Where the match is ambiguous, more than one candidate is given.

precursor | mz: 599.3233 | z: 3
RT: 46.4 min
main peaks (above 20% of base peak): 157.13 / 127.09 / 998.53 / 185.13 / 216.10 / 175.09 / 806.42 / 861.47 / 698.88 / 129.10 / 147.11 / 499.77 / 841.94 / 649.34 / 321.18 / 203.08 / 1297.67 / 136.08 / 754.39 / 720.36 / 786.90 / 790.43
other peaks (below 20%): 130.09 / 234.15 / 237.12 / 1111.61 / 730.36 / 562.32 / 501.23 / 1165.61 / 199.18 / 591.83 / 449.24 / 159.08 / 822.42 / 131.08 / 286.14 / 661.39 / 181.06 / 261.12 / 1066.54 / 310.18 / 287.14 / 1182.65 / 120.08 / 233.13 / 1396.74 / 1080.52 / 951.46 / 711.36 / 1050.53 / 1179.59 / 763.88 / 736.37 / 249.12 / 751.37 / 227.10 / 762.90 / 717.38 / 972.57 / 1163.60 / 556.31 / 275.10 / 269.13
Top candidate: IASQVDAIHAEVLQSSK
Confidence: 99%
Mods: none
Mass error: +0.3 ppm
Intensity explained: 65%
Taxon: Dicentrarchus labrax
Observed mass: 1794.948 Da
Peak identities: 129.10 [y1-H2O], 130.09 [y1-NH3], 131.08 [int. AS-CO], 147.11 [y1], 157.13 [a2], 159.08 [int. AS], 185.13 [b2], 216.10 [int. SQ], 234.15 [y2], 269.13 [int. ASQ-H2O], 286.14 [int. VDA], 287.14 [int. ASQ], 321.18 [y3], 449.24 [y4], 499.77 [y9++], 556.31 [y10++], 562.32 [y5], 591.83 [y11++], 649.34 [y12++], 661.39 [y6], 698.88 [y13++], 754.39 [y14-NH3++], 762.90 [y14++], 790.43 [y7], 806.42 [y15++], 841.94 [y16++], 861.47 [y8], 998.53 [y9], 1111.61 [y10], 1165.61 [y11-NH3], 1182.65 [y11], 1297.67 [y12], 1396.74 [y13]

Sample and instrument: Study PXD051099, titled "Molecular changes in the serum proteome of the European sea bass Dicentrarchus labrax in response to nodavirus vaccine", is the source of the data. Organism: Dicentrarchus labrax. Conditions of this sample: material: blood serum. Proteolysis: trypsin. Instrument | Orbitrap Exploris 480.